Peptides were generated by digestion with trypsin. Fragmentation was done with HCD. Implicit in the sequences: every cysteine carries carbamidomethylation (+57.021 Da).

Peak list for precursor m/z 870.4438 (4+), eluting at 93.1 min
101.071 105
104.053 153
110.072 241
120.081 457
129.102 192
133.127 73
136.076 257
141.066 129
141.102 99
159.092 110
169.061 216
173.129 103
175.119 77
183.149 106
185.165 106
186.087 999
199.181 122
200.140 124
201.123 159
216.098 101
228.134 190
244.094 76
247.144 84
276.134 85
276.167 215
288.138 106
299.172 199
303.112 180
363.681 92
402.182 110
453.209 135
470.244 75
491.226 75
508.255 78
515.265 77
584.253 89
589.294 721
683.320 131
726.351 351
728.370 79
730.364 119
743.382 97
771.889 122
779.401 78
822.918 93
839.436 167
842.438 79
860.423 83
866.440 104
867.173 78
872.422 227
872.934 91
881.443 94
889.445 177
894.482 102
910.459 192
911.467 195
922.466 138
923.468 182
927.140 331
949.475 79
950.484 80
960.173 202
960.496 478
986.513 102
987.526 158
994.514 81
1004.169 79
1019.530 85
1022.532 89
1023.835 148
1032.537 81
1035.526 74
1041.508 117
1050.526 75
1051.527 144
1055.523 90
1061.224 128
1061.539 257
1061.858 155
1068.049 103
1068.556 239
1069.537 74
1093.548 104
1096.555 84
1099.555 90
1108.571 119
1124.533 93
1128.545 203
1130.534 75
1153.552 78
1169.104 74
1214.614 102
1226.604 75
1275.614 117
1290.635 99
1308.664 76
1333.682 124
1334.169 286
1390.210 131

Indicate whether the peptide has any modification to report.
No reportable modification.

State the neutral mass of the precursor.
Computed: 3477.746 Da. Method: (m/z − 1.00728) × 4.

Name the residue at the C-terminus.
R, that is, arginine.

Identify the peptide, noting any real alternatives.
ANLNGMVISEDTVYKVTTGPIFSMALHPSETR, firm, 99%

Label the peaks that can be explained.
mz,ion
104.053,immonium M
110.072,immonium H
120.081,immonium F
136.076,immonium Y
169.061,b2-17
173.129,internal IS-28
175.119,y1
186.087,b2
200.140,internal NL-28
201.123,internal IS
228.134,internal NL
276.167,y2
288.138,internal GMV
299.172,b3
303.112,internal NGM
363.681,y6^2
402.182,internal NGMV
453.209,b5-17
470.244,b5
584.253,b6-17
589.294,y5
683.320,b7-17
726.351,y6
743.382,y13^2
771.889,y14^2
839.436,y7
860.423,y23^3
872.934,y16^2
889.445,y24^3
910.459,y8
911.467,y8 13C
922.466,y17^2
927.140,y25^3
960.173,y26^3
986.513,y18^2
1041.508,y9
1068.049,y19^2
1068.556,y19^2 13C
1093.548,b21-18^2
1108.571,y20-18^2
1128.545,y10
1275.614,y11
1333.682,y24^2
1390.210,y25^2